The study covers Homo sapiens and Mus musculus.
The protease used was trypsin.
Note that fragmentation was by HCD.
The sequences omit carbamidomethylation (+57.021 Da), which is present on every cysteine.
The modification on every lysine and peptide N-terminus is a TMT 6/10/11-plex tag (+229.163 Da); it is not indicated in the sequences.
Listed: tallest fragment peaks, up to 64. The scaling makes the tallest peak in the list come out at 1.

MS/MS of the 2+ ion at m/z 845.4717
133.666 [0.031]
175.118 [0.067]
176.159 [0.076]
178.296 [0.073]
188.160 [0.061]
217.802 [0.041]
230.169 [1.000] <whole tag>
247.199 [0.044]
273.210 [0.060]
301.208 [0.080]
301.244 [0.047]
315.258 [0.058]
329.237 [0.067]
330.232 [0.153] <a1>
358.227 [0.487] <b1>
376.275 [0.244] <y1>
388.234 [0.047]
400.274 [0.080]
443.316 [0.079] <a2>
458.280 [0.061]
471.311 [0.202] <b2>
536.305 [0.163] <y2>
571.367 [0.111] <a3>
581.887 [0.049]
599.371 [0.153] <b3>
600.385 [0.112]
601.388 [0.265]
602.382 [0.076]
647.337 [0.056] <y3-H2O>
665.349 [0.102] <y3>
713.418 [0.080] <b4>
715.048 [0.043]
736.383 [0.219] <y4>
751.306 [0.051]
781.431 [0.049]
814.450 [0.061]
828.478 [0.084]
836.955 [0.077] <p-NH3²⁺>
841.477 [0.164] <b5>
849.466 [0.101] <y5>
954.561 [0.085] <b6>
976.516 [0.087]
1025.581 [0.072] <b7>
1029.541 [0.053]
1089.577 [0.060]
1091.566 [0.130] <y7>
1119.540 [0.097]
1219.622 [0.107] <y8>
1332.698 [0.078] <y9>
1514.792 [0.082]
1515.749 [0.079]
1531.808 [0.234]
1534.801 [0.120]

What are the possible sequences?
QLQNQLAECK - 99%